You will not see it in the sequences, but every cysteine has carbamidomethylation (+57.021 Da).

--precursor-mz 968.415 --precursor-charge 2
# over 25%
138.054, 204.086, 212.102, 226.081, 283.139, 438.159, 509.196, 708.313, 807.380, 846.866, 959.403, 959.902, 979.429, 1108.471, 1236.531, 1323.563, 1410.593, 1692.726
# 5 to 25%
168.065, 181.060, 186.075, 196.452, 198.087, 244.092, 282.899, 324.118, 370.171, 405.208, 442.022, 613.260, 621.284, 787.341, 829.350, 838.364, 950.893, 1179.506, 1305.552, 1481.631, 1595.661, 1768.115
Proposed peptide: QDPNASSGAEGDVSSERET (secure, 99%)
Modifications: none; Calculated mass: 1934.8090 Da; Bonds covered: 13 of 18; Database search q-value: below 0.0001; From protein: D-aminoacyl-tRNA deacylase (DTD1, A0A671UJV4); Observed mass: 1934.815 Da; Order not shown by the fragments: Q1-D2, G11-D12, S15-E16, R17-T19
Fragment matches: {"internal-PN": 212.10, "b2-H2O+": 226.08, "b2+": 244.09, "internal-PNA": 283.14, "b3-NH3+": 324.12, "internal-PNAS": 370.17, "y3+": 405.21, "b4-NH3+": 438.16, "b5-NH3+": 509.20, "b6+": 613.26, "y5+": 621.28, "y6+": 708.31, "y7+": 807.38, "y17++": 846.87, "parent-H2O++": 959.40, "parent-NH3++": 959.90, "y9+": 979.43, "y10+": 1108.47, "y11+": 1179.51, "y12+": 1236.53, "y13-H2O+": 1305.55, "y13+": 1323.56, "y14+": 1410.59, "y15+": 1481.63, "y16+": 1595.66, "y17+": 1692.73}

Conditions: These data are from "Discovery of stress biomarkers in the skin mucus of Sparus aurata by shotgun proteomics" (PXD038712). The sample was prepared from Sparus aurata. Experimental condition: material: skin mucus; treatment: hypoxia. Cleaved with trypsin. The peptides were measured on Q Exactive.